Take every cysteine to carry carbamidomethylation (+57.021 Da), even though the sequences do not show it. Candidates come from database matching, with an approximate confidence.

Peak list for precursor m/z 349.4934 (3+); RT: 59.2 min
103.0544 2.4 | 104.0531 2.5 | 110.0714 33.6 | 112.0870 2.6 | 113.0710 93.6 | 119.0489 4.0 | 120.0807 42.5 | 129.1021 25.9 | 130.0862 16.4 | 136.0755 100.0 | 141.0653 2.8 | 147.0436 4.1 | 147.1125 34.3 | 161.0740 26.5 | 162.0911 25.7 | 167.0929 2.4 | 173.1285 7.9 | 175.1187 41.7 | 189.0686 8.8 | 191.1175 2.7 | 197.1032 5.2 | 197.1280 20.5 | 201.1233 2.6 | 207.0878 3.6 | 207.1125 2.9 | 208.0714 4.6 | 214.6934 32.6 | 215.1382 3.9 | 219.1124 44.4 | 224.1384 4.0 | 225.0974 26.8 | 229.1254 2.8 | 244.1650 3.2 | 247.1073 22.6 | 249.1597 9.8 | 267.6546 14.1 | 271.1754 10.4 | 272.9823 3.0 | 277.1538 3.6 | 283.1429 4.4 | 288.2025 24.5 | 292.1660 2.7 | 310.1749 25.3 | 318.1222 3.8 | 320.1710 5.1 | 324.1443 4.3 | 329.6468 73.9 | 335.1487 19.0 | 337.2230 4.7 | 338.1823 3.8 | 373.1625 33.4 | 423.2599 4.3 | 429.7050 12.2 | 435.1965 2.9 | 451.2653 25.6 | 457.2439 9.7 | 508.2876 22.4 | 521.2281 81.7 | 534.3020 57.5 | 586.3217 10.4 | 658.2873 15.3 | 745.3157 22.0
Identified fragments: [(175.1187, "y1"), (335.1487, "y2"), (521.2281, "y3"), (658.2873, "y4"), (329.6468, "y4++"), (745.3157, "y5"), (373.1625, "y5++"), (429.7050, "y6++"), (189.0686, "b2"), (318.1222, "y2-NH3"), (161.0740, "a2"), (320.1710, "int(LSH-H2O)"), (338.1823, "int(LSH)"), (104.0531, "immonium M"), (110.0714, "immonium H"), (112.0870, "immonium R-NH3")]
ID: GMLSHWCR
Probability: 99%
Modifications: only the fixed ones
Theoretical neutral mass: 1045.4586 Da
Bond coverage: 6 of 7
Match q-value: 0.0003
Measured neutral mass: 1045.458 Da
Stretches of unproven order: G1-M2

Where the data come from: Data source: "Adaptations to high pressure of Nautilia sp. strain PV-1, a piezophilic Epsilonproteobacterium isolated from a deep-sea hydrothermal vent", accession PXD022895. The sample comes from Nautilia sp. PV-1. Experimental condition: strain: PV-1; material: cells; genome: NZ_CP026530. Enzymatic digestion was performed using trypsin. The instrument used was Q Exactive HF.